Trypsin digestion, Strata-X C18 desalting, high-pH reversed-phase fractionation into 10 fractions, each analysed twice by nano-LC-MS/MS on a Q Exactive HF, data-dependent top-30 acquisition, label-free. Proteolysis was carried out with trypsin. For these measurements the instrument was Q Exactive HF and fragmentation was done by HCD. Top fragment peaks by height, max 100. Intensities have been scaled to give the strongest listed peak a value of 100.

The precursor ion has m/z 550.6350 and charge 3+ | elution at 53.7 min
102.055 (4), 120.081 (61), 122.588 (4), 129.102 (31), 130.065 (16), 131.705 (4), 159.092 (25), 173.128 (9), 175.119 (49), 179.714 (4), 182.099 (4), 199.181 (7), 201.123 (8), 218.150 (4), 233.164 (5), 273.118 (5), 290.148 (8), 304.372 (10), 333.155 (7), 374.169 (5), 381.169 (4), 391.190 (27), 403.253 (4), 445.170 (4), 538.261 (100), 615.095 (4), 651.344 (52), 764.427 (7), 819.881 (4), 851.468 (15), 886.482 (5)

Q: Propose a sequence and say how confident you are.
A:
1. LKEEWLSLLFTDR [near certain, 99%]

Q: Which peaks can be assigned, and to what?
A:
175.119  y1+
290.148  y2+
391.190  y3+
538.261  y4+
651.344  y5+
764.427  y6+
851.468  y7+
886.482  b7+
273.118  y2-NH3+
374.169  y3-NH3+
173.128  int(LS-CO)
201.123  int(LS)
445.170  int(EEW)
102.055  immonium E
120.081  immonium F
159.092  immonium W

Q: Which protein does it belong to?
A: J domain-containing protein (PCOR1329_LOCUS41346, A0ABN9TRN4, Prorocentrum cordatum), residues 581 to 593.

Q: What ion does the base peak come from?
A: m/z 538.261 = y4+; the last 4 residues (FTDR), charge 1+.

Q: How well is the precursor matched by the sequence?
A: Theoretical m/z = 550.6348, thus error = +0.4 ppm.

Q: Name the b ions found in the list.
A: b7.